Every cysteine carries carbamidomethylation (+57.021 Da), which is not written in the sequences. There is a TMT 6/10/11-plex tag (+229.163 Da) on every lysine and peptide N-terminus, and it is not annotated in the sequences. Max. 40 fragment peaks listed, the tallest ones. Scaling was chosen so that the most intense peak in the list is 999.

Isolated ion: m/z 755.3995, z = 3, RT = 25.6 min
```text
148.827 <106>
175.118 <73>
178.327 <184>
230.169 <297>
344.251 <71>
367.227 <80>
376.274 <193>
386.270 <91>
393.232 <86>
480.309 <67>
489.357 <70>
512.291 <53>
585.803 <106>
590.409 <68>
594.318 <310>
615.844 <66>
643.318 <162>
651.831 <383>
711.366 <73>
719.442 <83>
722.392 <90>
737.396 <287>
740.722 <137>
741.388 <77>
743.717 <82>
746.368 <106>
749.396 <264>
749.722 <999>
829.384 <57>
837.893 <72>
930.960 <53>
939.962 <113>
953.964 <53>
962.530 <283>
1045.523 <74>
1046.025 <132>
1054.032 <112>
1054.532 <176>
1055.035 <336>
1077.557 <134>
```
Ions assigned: intact tag 230.169, y1+ 376.274, b1+ 386.270, y2+ 489.357, b9-NH3++ 585.803, y3+ 590.409, b9++ 594.318, b10-NH3++ 643.318, b10++ 651.831, y4+ 719.442, parent-H2O+++ 749.396, parent-NH3+++ 749.722, b13-NH3++ 829.384, b13++ 837.893, y15-H2O++ 930.960, y15++ 939.962, y6+ 962.530, y7+ 1077.557
Assignment: RGETSGRVDDNEETIK, 0.90
Modified residues: only the fixed ones; Elemental formula: C87[13C]8H160N26[15N]2O35; Calculated mass: 2263.1810 Da; Intensity explained: 60%; Bonds covered: 7 of 15; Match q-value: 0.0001; Species: Homo sapiens; Measured neutral mass: 2263.177 Da; Order not shown by the fragments: G2-D9, N11-E12

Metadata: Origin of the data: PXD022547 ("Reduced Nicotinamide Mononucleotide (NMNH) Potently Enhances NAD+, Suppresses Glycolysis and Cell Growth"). The sample analysed here came from Homo sapiens. The protease here was trypsin. Spectra were recorded on Orbitrap Fusion Lumos using HCD fragmentation.